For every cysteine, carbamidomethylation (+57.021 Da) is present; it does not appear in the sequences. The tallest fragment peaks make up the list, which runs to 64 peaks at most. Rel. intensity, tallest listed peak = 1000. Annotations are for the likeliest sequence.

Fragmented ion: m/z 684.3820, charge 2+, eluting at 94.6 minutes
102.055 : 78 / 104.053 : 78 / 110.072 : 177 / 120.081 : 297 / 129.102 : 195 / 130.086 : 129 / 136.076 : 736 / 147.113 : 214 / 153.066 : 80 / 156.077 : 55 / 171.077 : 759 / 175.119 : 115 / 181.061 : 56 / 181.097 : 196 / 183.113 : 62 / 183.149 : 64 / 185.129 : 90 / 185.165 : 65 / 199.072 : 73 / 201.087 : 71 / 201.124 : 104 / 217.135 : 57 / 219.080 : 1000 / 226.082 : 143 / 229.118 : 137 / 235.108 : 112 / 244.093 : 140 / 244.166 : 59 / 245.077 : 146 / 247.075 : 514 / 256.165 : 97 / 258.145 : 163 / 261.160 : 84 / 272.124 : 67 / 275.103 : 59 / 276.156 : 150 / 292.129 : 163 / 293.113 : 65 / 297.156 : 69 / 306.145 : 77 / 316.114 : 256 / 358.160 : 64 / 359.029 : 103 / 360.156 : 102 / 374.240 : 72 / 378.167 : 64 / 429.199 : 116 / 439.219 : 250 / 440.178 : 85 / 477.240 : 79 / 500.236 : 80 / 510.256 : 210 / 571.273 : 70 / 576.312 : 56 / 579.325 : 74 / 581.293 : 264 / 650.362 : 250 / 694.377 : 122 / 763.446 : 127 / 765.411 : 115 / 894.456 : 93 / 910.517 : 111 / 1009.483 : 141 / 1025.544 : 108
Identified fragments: y1 147.113; y4 374.240; b2 292.129; y1-H2O 129.102; y1-NH3 130.086; b2-NH3 275.103; imm(Y) 136.076
Best hit: YQVYDVILAGVK (strong, 90%)
Monoisotopic mass: 1366.7497 Da | Precursor error: -0.2 ppm | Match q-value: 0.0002 | Neutral mass: 1366.749 Da | Residues whose order the peaks leave open: Y1-Q2, V3-L8, A9-V11
Probable co-eluting peptide: DMLDEAIAAYEK [z=2] - b2 247.075; y2 276.156; b3 360.156; y3 439.219; y4 510.256; y5 581.293; y6 694.377; y7 765.411; y8 894.456; y9 1009.483

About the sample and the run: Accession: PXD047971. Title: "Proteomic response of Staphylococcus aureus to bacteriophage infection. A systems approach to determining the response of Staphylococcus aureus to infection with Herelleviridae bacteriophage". Taxon: Staphylococcus aureus. Experimental condition: strain: SA191REV (sequence type 239); material: cells; medium: LB. For digestion, trypsin was used. Spectra from Q Exactive HF.